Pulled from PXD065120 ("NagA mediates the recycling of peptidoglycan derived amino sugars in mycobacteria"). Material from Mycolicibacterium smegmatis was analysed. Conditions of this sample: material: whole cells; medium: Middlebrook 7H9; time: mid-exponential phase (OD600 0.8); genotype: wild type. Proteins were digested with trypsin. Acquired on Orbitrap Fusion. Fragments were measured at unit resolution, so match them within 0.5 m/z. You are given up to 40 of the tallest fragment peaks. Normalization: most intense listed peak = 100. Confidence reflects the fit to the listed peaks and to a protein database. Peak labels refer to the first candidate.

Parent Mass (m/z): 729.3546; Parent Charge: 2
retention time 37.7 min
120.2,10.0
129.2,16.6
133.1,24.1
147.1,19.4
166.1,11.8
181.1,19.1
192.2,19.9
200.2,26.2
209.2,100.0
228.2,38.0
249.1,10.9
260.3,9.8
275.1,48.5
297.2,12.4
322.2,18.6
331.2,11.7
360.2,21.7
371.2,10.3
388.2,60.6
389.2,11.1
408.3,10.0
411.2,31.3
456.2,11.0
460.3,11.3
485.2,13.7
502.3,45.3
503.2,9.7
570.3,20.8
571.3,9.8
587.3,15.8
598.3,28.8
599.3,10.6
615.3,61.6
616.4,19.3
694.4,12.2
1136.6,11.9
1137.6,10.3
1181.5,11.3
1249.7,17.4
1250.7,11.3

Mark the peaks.
147.1 y1 +K; 260.3 y2 +L; 331.2 y3 +A; 460.3 y4 +E; 1136.6 y10; 1249.7 y11 +L; 209.2 b2 +AH; 322.2 b3 +L; 129.2 y1-H2O; 502.3 y9-H2O^2; 192.2 b2-NH3; 1181.5 b11-NH3; 181.1 a2; 120.2 immonium F; 1137.6 y10 M+1; 1250.7 y11 M+1

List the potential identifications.
AHLDQGNFDEALK
Posterior probability: 99%
Other candidates: none

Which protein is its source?
Thioredoxin (MSMEI_4791, I7GED5), residues 170 to 182.

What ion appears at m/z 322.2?
You are looking at b3 at m/z 322.2, which corresponds to the first 3 residues (AHL), charge 1+.